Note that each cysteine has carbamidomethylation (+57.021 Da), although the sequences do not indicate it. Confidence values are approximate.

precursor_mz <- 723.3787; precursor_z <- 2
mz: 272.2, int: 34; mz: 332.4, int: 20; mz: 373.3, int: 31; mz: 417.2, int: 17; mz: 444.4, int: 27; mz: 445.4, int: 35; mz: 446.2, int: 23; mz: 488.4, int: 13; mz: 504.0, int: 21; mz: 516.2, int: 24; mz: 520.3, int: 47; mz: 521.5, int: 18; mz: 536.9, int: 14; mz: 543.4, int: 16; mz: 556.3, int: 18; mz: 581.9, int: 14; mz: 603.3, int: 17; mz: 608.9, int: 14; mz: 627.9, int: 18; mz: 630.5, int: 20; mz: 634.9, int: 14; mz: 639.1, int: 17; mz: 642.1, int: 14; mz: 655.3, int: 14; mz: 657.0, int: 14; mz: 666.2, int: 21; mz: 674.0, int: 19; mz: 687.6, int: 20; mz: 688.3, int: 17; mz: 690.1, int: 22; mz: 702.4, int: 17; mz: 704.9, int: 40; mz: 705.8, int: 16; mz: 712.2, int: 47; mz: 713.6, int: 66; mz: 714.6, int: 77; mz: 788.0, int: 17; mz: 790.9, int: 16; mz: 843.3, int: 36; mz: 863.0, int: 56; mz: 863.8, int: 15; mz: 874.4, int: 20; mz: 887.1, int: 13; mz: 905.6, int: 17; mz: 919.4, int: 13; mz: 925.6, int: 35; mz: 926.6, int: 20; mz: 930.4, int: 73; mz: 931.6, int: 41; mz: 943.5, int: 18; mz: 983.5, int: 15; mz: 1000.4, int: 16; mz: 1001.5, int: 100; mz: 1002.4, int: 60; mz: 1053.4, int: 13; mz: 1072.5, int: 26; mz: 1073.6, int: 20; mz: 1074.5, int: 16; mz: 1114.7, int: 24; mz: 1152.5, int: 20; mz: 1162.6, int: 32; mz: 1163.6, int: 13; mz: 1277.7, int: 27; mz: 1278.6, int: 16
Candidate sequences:
#1 APYIASMGVYVFK: almost certain, 99%
Chemical formula: C70H104N14O17S
Monoisotopic mass: 1444.7425 Da
Mass error: +0.3 ppm
Share of listed intensity explained: 42%
Bond coverage: 10 of 12
Taxon: Ceratopteris richardii
Observed mass: 1444.743 Da
Residues the ladder does not order: A1-P2, F12-K13
Peak assignments: 556.3: y4, 655.3: y5, 712.2: y6, 843.3: y7, 930.4: y8, 1001.5: y9, 1114.7: y10, 1277.7: y11, 332.4: b3, 445.4: b4, 516.2: b5, 603.3: b6, 1053.4: b10, 1152.5: b11, 983.5: y9-H2O, 417.2: a4, 488.4: a5, 714.6: p-H2O++, 931.6: y8 isotope, 1002.4: y9 isotope, 1278.6: y11 isotope

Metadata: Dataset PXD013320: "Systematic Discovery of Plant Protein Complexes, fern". Species of origin: Ceratopteris richardii. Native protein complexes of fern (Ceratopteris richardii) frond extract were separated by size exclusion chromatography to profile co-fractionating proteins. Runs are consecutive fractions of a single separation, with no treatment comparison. The sample: run type: fraction series; material: frond extract; extract: native extract, size exclusion chromatography. Enzymatic digestion was performed using trypsin. The mass spectrometer used for acquisition was Orbitrap Fusion. MS2 resolution: low (0.5 m/z tolerance).